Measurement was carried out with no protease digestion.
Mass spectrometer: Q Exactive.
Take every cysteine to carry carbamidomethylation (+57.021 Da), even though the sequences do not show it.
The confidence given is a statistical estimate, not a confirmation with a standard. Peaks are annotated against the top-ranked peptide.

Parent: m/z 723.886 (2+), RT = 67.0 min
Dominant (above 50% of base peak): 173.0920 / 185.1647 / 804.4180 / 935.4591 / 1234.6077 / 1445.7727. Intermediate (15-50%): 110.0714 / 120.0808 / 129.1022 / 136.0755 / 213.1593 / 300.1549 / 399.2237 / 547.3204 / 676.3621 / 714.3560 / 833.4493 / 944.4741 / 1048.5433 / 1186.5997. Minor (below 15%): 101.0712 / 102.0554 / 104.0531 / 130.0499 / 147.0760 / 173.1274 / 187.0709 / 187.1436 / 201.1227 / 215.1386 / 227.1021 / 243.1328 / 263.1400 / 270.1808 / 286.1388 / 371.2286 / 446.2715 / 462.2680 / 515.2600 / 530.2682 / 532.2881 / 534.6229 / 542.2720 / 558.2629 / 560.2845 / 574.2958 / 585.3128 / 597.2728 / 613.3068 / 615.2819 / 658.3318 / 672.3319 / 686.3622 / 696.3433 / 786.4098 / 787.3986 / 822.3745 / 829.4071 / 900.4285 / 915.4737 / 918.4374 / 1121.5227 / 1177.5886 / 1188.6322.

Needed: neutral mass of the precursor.
That works out to 1445.757 Da: (m/z − 1.00728) × 2.

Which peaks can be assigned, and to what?
446.2715: y4
547.3204: y5
676.3621: y6
804.4180: y7
935.4591: y8
1048.5433: y9
1177.5886: y10
1234.6077: y11
213.1593: b2
270.1808: b3
399.2237: b4
658.3318: b12^2
786.4098: y7-H2O
787.3986: y7-NH3
918.4374: y8-NH3
185.1647: a2
371.2286: a4
187.0709: GE internal
215.1386: EI-CO internal
243.1328: EI internal
286.1388: VGE internal
300.1549: GEI internal
101.0712: Imm-Q
102.0554: Imm-E
104.0531: Imm-M

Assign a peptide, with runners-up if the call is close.
LVGEIMQETGTRI
ID confidence: 99%

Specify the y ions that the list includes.
y4, y5, y6, y7, y8, y9, y10 and y11.

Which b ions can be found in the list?
b2, b3, b4 and b12.

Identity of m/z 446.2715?
The annotation at m/z 446.2715 is y4, which stands for the last 4 residues (GTRI), charge 1+.